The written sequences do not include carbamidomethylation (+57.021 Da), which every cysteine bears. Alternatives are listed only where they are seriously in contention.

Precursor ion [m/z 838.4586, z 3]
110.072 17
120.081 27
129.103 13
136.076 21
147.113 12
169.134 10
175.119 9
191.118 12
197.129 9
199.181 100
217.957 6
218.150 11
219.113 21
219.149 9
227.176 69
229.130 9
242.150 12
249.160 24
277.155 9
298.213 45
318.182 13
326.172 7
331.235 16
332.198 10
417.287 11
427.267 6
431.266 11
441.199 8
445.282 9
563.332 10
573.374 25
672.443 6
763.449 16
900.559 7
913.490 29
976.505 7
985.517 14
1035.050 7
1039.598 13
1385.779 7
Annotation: nothing assigned
Match: not identified

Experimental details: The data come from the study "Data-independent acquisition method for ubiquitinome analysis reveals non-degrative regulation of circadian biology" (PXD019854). organism=Homo sapiens. Experimental condition: strain: U2OS; material: cells; treatment: MG132 (proteasome inhibitor); dose: 10 µM; time: 4 h; medium: DMEM with 10% fetal bovine serum; extract: diGly (K-ε-GG) antibody enrichment; fraction: pool P1. Digestion protease: trypsin. Fragmentation: HCD; instrument: Q Exactive.